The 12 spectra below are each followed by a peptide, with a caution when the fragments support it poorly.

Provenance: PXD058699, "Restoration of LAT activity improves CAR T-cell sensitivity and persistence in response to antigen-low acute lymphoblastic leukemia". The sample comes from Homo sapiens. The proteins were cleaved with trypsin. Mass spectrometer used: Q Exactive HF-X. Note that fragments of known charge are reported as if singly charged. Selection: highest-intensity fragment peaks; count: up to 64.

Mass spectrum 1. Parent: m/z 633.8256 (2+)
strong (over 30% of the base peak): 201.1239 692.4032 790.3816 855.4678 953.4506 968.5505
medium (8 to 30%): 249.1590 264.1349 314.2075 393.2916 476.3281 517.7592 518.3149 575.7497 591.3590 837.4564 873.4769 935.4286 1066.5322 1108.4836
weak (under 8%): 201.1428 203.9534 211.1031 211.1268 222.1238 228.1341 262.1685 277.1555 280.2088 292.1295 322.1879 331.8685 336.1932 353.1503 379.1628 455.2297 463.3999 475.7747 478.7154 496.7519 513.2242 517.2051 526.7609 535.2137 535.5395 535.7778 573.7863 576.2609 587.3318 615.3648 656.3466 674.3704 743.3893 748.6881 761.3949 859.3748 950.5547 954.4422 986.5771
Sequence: SLIYTDT[Phospho]LVR[Label:13C(6)] - confident, 98%
Error: +0.2 ppm | Bond coverage: 5 of 9 | Precursor neutral mass: 1265.637 Da | Stretches of unproven order: S1-L2, T5-T7, V9-R10
Fragment ions: 855.47 -> y7-H3PO4, 201.12 -> b2, 692.40 -> y6-H3PO4, 968.55 -> y8-H3PO4, 953.45 -> y7, 790.38 -> y6, 476.33 -> y4-H3PO4, 1066.53 -> y8, 249.16 -> internal IY-CO, 314.21 -> b3, 393.29 -> y3, 935.43 -> y7-H2O, 591.36 -> y5-H3PO4, 280.21 -> y2, 277.16 -> internal IY

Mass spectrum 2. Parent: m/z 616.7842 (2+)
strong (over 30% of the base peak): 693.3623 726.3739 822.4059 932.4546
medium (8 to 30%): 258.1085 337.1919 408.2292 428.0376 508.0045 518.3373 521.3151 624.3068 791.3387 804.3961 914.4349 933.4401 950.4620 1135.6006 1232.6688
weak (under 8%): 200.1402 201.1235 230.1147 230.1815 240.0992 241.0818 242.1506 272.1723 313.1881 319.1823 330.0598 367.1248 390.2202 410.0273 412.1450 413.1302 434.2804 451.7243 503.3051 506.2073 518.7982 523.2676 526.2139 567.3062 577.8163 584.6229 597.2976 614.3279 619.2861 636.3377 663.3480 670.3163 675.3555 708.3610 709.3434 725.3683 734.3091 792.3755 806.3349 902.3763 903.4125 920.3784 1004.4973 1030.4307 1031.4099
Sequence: ALQEGDLASS[Phospho]R[Label:13C(6)] - possible, 55% or ALQEGDLAS[Phospho]SR[Label:13C(6)] - possible, 45%
Too few site-determining ions to place the modification firmly.
Precursor neutral mass: 1231.554 Da
Fragment ions, taking the likeliest candidate: 693.36 -> y7-H3PO4, 822.41 -> y8-H3PO4, 950.46 -> y9-H3PO4, 521.32 -> y5-H3PO4, 408.23 -> y4-H3PO4, 791.34 -> y7, 337.19 -> y3-H3PO4, 619.29 -> y5, 1031.41 -> y9-NH3, 313.19 -> b3, 506.21 -> y4, 920.38 -> y8, 636.34 -> y6-H3PO4, 902.38 -> y8-H2O, 1030.43 -> y9-H2O, 734.31 -> y6, 709.34 -> b7-H2O

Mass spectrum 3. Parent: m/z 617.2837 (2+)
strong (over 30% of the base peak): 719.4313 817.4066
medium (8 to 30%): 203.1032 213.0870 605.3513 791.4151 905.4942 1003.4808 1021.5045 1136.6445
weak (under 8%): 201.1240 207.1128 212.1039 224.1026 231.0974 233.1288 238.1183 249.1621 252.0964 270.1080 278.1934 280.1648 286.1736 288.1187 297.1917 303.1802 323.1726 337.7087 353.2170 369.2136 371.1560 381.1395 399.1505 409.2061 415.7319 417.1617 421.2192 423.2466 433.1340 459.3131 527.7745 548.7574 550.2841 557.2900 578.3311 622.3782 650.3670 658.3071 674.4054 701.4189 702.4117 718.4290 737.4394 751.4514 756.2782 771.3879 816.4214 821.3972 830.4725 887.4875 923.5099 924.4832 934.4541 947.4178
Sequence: ETGT[Phospho]PIWTSR[Label:13C(6)] - unlikely, 30%
Precursor neutral mass: 1232.553 Da
Fragment ions: 905.49 -> y8-H3PO4, 1003.48 -> y8, 213.09 -> b2-H2O, 203.10 -> a2, 288.12 -> b3, 231.10 -> b2, 270.11 -> b3-H2O, 371.16 -> b4-H3PO4, 650.37 -> y5-H2O, 369.21 -> y3

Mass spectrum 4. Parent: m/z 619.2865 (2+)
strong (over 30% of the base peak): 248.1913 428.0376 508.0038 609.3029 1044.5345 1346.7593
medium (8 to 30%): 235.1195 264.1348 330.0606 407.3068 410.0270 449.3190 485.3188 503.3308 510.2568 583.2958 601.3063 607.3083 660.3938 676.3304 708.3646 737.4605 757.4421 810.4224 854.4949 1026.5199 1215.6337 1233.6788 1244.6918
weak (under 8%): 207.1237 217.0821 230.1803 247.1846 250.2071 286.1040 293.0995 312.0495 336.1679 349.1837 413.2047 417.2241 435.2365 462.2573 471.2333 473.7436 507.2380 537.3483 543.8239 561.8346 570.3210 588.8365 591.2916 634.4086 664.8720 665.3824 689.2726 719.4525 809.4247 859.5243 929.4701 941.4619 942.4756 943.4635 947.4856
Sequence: SES[Phospho]PPPLSDPK[Label:2H(4)] - likely, 80%
Precursor neutral mass: 1236.558 Da
Fragment ions: 248.19 -> y2, 757.44 -> y7, 660.39 -> y6, 854.49 -> y8, 230.18 -> y2-H2O, 286.10 -> b3-H3PO4, 462.26 -> y9-H3PO4²⁺, 217.08 -> b2

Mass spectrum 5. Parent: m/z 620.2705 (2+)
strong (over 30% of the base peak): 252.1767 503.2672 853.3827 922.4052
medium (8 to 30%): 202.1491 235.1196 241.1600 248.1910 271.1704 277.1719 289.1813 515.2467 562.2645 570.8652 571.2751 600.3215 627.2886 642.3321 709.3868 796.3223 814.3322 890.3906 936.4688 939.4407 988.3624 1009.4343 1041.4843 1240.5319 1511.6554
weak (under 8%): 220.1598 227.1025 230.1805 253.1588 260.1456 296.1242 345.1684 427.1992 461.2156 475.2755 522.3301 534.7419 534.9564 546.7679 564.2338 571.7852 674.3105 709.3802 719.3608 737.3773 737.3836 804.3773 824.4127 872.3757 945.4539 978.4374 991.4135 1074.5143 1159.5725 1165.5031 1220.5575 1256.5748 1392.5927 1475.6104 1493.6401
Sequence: K[Label:2H(4)]SS[Phospho]PEMEDAR[Label:13C(6)] - confident, 98%
Error: +1.4 ppm | Bond coverage: 4 of 9 | Precursor neutral mass: 1238.526 Da | Stretches of unproven order: K1-S2, P4-E5, M6-D8, A9-R10
Fragment ions: 853.38 -> y7, 252.18 -> y2, 922.41 -> y8-H3PO4, 1009.43 -> y9-H3PO4, 627.29 -> y5, 289.18 -> b3-H3PO4, 988.36 -> b8, 890.39 -> b8-H3PO4, 202.15 -> b2-H2O, 220.16 -> b2, 427.20 -> y7²⁺, 227.10 -> internal PE

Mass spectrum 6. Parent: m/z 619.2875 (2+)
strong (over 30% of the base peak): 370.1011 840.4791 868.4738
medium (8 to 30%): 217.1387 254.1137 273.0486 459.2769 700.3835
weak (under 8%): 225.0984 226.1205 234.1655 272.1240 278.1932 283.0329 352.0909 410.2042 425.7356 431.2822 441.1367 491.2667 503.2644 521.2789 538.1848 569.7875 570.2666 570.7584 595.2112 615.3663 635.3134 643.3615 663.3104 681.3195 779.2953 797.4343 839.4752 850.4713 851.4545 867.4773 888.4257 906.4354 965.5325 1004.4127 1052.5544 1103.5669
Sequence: AR[Label:13C(6)]PQPSGPAPSS[Phospho] - probable, 90% or AR[Label:13C(6)]PQPSGPAPS[Phospho]S - unlikely, 10%
Too few site-determining ions to place the modification firmly.
Error: +0.7 ppm | Bond coverage: 8 of 11 | Precursor neutral mass: 1236.560 Da | Stretches of unproven order: A1-R2, P3-Q4, P5-S6
Fragment ions, taking the likeliest candidate: 868.47 -> b9, 370.10 -> y3, 840.48 -> a9, 459.28 -> b4, 273.05 -> y2, 700.38 -> b7, 217.14 -> b2-NH3, 797.43 -> b8, 234.17 -> b2, 643.36 -> b6, 272.12 -> y3-H3PO4, 352.09 -> y3-H2O, 779.30 -> y8, 410.20 -> internal PQPS, 431.28 -> a4, 965.53 -> b10, 226.12 -> internal PQ, 595.21 -> y6, 906.44 -> y10-H3PO4, 1004.41 -> y10, 538.18 -> y5, 850.47 -> b9-H2O, 681.32 -> y8-H3PO4, 851.45 -> b9-NH3, 441.14 -> y4, 1052.55 -> b11, 615.37 -> a6, 425.74 -> b9-H2O²⁺

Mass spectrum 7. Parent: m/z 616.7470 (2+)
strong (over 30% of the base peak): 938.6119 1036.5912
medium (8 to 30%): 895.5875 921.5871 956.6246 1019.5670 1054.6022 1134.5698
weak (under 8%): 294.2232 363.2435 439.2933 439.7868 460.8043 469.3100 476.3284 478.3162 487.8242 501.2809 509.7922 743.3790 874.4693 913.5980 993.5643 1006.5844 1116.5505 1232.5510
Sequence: not identified
Precursor neutral mass: 1231.479 Da

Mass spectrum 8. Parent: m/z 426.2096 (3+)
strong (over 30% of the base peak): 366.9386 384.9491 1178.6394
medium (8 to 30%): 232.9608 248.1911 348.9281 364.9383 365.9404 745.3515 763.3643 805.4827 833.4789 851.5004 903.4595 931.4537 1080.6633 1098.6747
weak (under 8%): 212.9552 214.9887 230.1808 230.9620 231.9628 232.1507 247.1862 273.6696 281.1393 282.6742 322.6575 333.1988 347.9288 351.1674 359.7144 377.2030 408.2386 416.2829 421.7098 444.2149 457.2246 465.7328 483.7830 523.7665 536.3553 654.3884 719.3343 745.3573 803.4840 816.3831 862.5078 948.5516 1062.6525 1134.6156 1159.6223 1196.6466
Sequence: R[Label:13C(6)]S[Phospho]R[Label:13C(6)]S[Phospho]TTPAPK[Label:2H(4)] - unlikely, 30% or R[Label:13C(6)]S[Phospho]R[Label:13C(6)]STT[Phospho]PAPK[Label:2H(4)] - unlikely, 30% or R[Label:13C(6)]SR[Label:13C(6)]S[Phospho]TT[Phospho]PAPK[Label:2H(4)] - unlikely, 10% or R[Label:13C(6)]SR[Label:13C(6)]ST[Phospho]T[Phospho]PAPK[Label:2H(4)] - unlikely, 5%
Too few site-determining ions to place the modification firmly.
Precursor neutral mass: 1275.607 Da
Fragment ions, taking the likeliest candidate: 931.45 -> b8-H3PO4, 248.19 -> y2, 763.36 -> b6-H3PO4, 230.18 -> y2-H2O, 232.15 -> b2-H3PO4, 416.28 -> y4, 281.14 -> b4-H3PO4²⁺, 465.73 -> y8-NH3²⁺

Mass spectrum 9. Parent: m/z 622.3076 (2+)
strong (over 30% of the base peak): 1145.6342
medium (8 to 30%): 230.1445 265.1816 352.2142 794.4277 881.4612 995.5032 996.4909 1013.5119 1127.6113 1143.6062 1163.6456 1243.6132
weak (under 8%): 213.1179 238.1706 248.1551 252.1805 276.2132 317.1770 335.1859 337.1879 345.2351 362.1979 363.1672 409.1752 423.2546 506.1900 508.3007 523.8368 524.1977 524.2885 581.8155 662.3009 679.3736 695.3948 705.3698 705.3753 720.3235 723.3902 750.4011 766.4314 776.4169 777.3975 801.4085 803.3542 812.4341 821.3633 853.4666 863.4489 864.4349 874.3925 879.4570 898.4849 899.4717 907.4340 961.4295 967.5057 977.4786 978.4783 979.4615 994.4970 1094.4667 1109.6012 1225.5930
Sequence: R[Label:13C(6)]LS[Phospho]YNTASNK[Label:2H(4)] - confident, 99%
Error: +0.3 ppm | Bond coverage: 6 of 9 | Precursor neutral mass: 1242.601 Da | Stretches of unproven order: R1-L2, Y4-N5, N9-K10
Fragment ions: 1243.61 -> precursor, 881.46 -> b8-H3PO4, 794.43 -> b7-H3PO4, 995.50 -> b9-H3PO4, 265.18 -> y2, 352.21 -> y3, 723.39 -> b6-H3PO4, 276.21 -> b2, 803.35 -> b6-H2O, 345.24 -> b3-H3PO4, 961.43 -> b8-H2O, 874.39 -> b7-H2O, 720.32 -> b5, 248.16 -> y2-NH3, 508.30 -> b4-H3PO4, 801.41 -> y7, 423.25 -> y4, 821.36 -> b6, 335.19 -> y3-NH3, 524.29 -> y5, 362.20 -> b6-H3PO4²⁺

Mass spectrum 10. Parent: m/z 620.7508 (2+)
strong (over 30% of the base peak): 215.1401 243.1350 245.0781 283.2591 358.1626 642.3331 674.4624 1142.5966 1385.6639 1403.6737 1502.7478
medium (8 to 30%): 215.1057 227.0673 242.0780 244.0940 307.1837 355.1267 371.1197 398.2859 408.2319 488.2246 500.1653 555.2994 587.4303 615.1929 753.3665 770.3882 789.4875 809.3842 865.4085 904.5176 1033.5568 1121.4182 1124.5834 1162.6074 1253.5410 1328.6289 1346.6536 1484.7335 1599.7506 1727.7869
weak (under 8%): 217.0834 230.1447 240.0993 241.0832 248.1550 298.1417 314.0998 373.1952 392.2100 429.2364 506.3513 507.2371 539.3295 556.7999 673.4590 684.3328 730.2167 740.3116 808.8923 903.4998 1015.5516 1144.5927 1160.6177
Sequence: EDQQSFTGS[Phospho]R[Label:13C(6)] - likely, 80% or EDQQSFT[Phospho]GSR[Label:13C(6)] - unlikely, 20%
Too few site-determining ions to place the modification firmly.
Precursor neutral mass: 1239.487 Da
Fragment ions, taking the likeliest candidate: 642.33 -> y6-H3PO4, 245.08 -> b2, 408.23 -> y4-H3PO4, 555.30 -> y5-H3PO4, 227.07 -> b2-H2O, 307.18 -> y3-H3PO4, 770.39 -> y7-H3PO4, 355.13 -> b3-H2O, 217.08 -> a2, 740.31 -> y6, 507.24 -> y9-H3PO4²⁺

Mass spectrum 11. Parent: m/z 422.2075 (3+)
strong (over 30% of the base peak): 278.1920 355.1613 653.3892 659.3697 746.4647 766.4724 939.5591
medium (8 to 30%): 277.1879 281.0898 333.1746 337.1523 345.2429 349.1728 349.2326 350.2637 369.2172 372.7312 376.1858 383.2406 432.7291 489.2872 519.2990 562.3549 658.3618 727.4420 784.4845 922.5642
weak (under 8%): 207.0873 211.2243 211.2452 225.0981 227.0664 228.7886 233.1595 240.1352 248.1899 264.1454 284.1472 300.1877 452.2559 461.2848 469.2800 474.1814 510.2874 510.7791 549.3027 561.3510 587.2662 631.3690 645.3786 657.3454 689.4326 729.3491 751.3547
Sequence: EDGVLGSR[Label:13C(6)]S[Phospho]PR[Label:13C(6)] - probable, 95% or EDGVLGS[Phospho]R[Label:13C(6)]SPR[Label:13C(6)] - unlikely, 5%
Too few site-determining ions to place the modification firmly.
Error: -0.4 ppm | Bond coverage: 4 of 10 | Precursor neutral mass: 1263.601 Da | Stretches of unproven order: E1-D2, G3-V4, G6-S9, P10-R11
Fragment ions, taking the likeliest candidate: 278.19 -> y2, 766.47 -> y7-H3PO4, 653.39 -> y6-H3PO4, 922.56 -> y9-H3PO4, 432.73 -> y7²⁺, 376.19 -> y6²⁺, 519.30 -> y10-H3PO4²⁺, 227.07 -> b2-H2O, 474.18 -> internal GSR[Label:13C(6)]S[Phospho], 510.78 -> y9²⁺

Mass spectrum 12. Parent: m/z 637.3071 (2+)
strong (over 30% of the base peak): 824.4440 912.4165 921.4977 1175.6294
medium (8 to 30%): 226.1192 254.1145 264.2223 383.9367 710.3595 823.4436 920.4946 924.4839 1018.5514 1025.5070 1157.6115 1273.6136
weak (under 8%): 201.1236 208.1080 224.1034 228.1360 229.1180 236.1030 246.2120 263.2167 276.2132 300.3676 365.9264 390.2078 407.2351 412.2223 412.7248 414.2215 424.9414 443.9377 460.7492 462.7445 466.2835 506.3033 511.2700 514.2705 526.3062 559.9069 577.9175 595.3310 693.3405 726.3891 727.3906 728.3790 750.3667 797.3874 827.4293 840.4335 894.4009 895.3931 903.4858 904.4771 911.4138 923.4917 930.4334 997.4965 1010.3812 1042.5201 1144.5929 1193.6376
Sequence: R[Label:13C(6)]LSYS[Phospho]DSDLK[Label:2H(4)] - probable, 90%
Error: +0.0 ppm | Bond coverage: 4 of 9 | Precursor neutral mass: 1272.600 Da | Stretches of unproven order: R1-L2, S3-Y4, S5-D6, S7-D8, L9-K10
Fragment ions: 912.42 -> b8-H3PO4, 264.22 -> y2, 710.36 -> b6-H3PO4, 1273.61 -> precursor, 1025.51 -> b9-H3PO4, 1010.38 -> b8, 466.28 -> y4, 246.21 -> y2-H2O, 595.33 -> b5-H3PO4, 797.39 -> b7-H3PO4, 526.31 -> b4, 276.21 -> b2